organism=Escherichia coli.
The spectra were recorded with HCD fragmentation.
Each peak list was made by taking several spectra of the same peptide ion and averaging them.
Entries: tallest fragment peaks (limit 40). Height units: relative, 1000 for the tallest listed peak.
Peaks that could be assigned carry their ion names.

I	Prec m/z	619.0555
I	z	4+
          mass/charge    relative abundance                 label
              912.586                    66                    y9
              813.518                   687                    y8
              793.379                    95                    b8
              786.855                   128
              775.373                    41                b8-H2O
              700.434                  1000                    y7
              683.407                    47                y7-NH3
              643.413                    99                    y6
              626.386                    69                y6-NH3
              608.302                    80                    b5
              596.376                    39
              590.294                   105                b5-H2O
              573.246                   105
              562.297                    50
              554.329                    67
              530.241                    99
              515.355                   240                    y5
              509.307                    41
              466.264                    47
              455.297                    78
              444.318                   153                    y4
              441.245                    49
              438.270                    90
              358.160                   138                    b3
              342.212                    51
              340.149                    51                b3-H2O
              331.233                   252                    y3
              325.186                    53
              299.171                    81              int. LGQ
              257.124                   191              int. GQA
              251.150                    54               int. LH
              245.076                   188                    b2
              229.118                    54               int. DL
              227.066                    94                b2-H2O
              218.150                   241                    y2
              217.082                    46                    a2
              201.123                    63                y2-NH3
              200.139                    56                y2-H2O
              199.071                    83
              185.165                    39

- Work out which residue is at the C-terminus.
  That is lysine (K).

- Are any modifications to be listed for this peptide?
  Yes, phosphorylation on H9 and phosphorylation on T11.

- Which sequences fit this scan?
  EDLLHGGAH[+79.9663]KT[+79.9663]NQVLGQALLAK
Confidence: near certain, 99%
Also possible: n/a